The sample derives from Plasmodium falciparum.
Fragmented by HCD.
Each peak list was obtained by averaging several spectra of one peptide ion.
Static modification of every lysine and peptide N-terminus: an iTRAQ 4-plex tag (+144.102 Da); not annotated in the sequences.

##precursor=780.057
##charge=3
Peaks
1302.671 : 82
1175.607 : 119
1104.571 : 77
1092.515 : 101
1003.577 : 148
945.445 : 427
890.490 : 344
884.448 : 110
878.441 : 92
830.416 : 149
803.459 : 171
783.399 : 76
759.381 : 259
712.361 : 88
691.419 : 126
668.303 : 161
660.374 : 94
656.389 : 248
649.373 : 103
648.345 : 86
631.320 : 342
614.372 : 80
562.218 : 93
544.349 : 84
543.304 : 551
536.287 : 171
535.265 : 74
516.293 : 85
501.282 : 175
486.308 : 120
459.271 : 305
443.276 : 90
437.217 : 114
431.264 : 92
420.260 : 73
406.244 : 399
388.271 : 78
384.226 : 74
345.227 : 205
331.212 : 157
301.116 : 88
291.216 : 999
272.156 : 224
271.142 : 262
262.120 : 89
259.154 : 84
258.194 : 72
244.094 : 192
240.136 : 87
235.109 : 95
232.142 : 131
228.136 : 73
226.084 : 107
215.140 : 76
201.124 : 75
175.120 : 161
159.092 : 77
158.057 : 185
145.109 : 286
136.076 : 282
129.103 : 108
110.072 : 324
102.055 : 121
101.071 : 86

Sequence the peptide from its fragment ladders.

Precursor record: m/z 780.057 | charge 3+ | neutral mass 2337.149 Da.

For the y series, read from the C-terminus and start from water plus a proton (19.018):
y1 291.216: +272.198 = K(+144.10)
y2 406.244: +115.028 = D
y3 543.304: +137.060 = H
y4 656.389: +113.085 = L/I
y5 803.459: +147.070 = F
y6 890.490: +87.031 = S
y7 1003.577: +113.087 = L/I
Difference between MH+ and the last y ion: 1334.58 = a gap, not read here

Reading from the N-terminal end, the b series starts at a proton (1.007):
b1 232.142: +231.135 = S with the terminal +144.10
b2 331.212: +99.070 = V
b3 459.271: +128.059 = Q
b4 516.293: +57.022 = G
b5 631.320: +115.027 = D
b6 759.381: +128.061 = Q
b7 830.416: +71.035 = A
b8 945.445: +115.029 = D
b9 1092.515: +147.070 = F

Across the two ladders, b 1092.515 to the complement of y 1003.577: 243.07 = possibly D + Q, or E + N (order not shown)

Together the steps give SVQGDQADF{243.07}LSFLHDK, with each open stretch written as its mass. Each L may be isoleucine.

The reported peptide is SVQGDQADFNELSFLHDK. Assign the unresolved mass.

Gap 243.07 -> NE (243.086)
The peptide's calculated mass is 2337.148 Da.

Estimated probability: 99%
Identified fragments: 291.22 y_1; 406.24 y_2; 543.30 y_3; 272.16 y_3 2+; 656.39 y_4; 803.46 y_5; 890.49 y_6; 1003.58 y_7; 232.14 b_1; 331.21 b_2; 459.27 b_3; 516.29 b_4; 631.32 b_5; 759.38 b_6; 830.42 b_7; 945.45 b_8; 1092.52 b_9; 201.12 LS internal; 228.14 VQ internal; 235.11 SF internal; 244.09 DQ internal; 262.12 FN internal; 301.12 QGD internal; 101.07 imm Q; 102.06 imm E; 110.07 imm H; 145.11 tag ion